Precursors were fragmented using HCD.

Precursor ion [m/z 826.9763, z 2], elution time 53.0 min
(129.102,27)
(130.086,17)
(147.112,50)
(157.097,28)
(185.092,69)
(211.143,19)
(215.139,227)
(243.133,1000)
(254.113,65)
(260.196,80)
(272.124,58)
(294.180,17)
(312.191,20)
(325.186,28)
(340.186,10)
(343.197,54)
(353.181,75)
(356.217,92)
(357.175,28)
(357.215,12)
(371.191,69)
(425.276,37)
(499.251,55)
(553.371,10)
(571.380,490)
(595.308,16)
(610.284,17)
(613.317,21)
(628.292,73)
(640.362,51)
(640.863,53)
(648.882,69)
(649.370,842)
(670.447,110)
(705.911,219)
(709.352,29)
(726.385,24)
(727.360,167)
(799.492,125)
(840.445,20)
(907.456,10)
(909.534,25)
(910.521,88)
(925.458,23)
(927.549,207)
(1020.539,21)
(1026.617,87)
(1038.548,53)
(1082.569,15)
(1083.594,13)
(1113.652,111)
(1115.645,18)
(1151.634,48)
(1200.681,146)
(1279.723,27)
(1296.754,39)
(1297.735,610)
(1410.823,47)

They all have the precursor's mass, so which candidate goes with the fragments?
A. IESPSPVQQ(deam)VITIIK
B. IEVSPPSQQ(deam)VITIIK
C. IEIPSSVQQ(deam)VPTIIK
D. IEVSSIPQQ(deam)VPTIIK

Option C, IEIPSSVQQ(deam)VPTIIK. Matched b and y ions per candidate: 5 for A, 5 for B, 16 for C and 10 for D.

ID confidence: 99%
Matched peaks:
y1 147.112
y2 260.196
y5 571.380
y6 670.447
y7 799.492
y8 927.549
y9 1026.617
y10 1113.652
y11 1200.681
y12 1297.735
y12++ 649.370
y13 1410.823
y13++ 705.911
b2 243.133
b3 356.217
b10 1082.569
y1-H2O 129.102
y1-NH3 130.086
y5-H2O 553.371
y8-H2O 909.534
y8-NH3 910.521
y12-H2O 1279.723
y12-H2O++ 640.362
y12-NH3++ 640.863
a2 215.139
PS-CO internal 157.097
PS internal 185.092
IP internal 211.143
PSS-H2O internal 254.113
PSS internal 272.124
PTI-H2O internal 294.180
PTI internal 312.191
EIP internal 340.186
VQQ(deam) internal 357.175
PSSV internal 371.191
PTII internal 425.276
PSSVQ internal 499.251
PSSVQQ(deam) internal 628.292